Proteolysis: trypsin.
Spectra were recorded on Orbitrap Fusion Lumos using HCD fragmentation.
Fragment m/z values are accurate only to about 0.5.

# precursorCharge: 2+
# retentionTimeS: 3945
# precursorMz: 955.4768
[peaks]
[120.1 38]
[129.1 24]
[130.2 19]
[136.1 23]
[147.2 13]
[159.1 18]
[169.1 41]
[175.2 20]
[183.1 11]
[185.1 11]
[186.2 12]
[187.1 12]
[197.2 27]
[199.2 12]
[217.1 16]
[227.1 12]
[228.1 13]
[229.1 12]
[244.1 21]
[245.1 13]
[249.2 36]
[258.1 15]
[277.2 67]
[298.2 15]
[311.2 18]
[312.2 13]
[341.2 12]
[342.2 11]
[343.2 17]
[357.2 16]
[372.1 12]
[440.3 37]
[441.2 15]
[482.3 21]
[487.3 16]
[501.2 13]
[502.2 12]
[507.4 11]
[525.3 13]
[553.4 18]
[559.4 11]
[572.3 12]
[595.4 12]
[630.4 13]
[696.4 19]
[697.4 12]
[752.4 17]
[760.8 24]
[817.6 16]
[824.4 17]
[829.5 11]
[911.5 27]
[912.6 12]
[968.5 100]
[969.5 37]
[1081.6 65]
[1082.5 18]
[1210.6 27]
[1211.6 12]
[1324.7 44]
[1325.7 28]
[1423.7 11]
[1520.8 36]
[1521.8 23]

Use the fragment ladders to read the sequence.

Charge 2+ and m/z 955.4768 put the neutral mass of the precursor at 1908.939 Da.

y series from the C-terminal end, starting value H2O + H+ (19.018):
y1 175.2: +156.2 = R
y3 482.3: +307.1 = possibly C(+57.02) + F, or C(+57.02) + M(+15.99)
y4 595.4: +113.1 = L/I
y5 696.4: +101.0 = T
y6 824.4: +128.0 = K/Q
y7 911.5: +87.1 = S
y8 968.5: +57.0 = G
y9 1081.6: +113.1 = L/I
y10 1210.6: +129.0 = E
y11 1324.7: +114.1 = N
y12 1423.7: +99.0 = V
y13 1520.8: +97.1 = P
From the last y ion to the intact peptide (MH+): 389.1 = a gap, not read here

With a proton (1.007) as the starting point, the b ladder from the N-terminus reads:
b2 277.2: +276.2 = possibly E + F, or E + M(+15.99), or L/I + Y
b4 487.3: +210.1 = possibly L/I + P
b 829.5: +342.2 = possibly R + W

From b 277.2, y 1520.8 and the neutral mass: 113.0 = L/I

Reading, N- to C-terminus: {276.2}LPVNELGS(K/Q)TL{307.1}R (unresolved stretches are given as masses). Mass does not tell L from I, so L stands for either.

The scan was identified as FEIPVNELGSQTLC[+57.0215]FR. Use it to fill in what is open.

FE accounts for the 276.2 gap (calc. 276.111).
C[+57.0215]F accounts for the 307.1 gap (calc. 307.099).
Whole peptide: calculated 1908.940 Da, measured 1908.939.

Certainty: high
Marked peaks: [(968.5, "y8"), (277.2, "b2"), (1081.6, "y9"), (1324.7, "y11"), (969.5, "y8 isotope"), (1520.8, "y13"), (249.2, "a2"), (1325.7, "y11 isotope"), (1210.6, "y10"), (911.5, "y7"), (1521.8, "y13 isotope"), (482.3, "y3"), (175.2, "y1"), (696.4, "y5"), (1082.5, "y9 isotope"), (824.4, "y6"), (487.3, "b4"), (817.6, "y14++"), (1211.6, "y10 isotope"), (912.6, "y7 isotope"), (595.4, "y4"), (829.5, "b7"), (1423.7, "y12")]